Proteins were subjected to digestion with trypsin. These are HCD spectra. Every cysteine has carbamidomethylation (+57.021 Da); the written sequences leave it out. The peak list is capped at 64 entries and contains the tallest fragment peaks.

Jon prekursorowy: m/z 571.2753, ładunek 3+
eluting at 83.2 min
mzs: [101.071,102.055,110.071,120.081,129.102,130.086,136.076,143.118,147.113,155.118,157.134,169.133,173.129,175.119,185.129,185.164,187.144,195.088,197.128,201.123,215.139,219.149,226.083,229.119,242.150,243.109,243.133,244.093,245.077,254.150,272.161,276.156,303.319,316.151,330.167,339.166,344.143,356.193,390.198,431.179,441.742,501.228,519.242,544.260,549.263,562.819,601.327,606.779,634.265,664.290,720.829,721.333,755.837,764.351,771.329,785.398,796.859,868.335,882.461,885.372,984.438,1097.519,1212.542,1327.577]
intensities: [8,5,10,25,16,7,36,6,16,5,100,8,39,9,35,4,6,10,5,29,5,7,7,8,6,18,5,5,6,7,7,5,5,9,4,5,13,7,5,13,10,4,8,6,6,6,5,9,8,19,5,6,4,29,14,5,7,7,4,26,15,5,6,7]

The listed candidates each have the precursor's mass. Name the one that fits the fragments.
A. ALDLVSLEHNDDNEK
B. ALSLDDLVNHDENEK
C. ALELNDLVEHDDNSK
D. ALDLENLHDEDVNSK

Candidate B. The b and y ion matches total 5 for A, 18 for B, 3 for C and 3 for D.

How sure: 0.99
Labelled peaks:
Imm-E: 102.055
Imm-H: 110.071
y1-H2O: 129.102
y1-NH3: 130.086
y1: 147.113
a2: 157.134
int. LS-CO: 173.129
b2: 185.129
int. LS: 201.123
int. EN-H2O: 226.083
int. LD: 229.119
int. EN: 244.093
int. DE: 245.077
b3-H2O: 254.150
b3: 272.161
y2: 276.156
int. SLD: 316.151
int. LDD: 344.143
y3: 390.198
int. SLDD: 431.179
y4-H2O: 501.228
y4: 519.242
y9++: 549.263
y10++: 606.779
y5: 634.265
y11++: 664.290
y12++: 720.829
y12++ 13C: 721.333
y13-NH3++: 755.837
y13++: 764.351
y6: 771.329
y7-NH3: 868.335
y7: 885.372
y8: 984.438
y9: 1097.519
y10: 1212.542
y11: 1327.577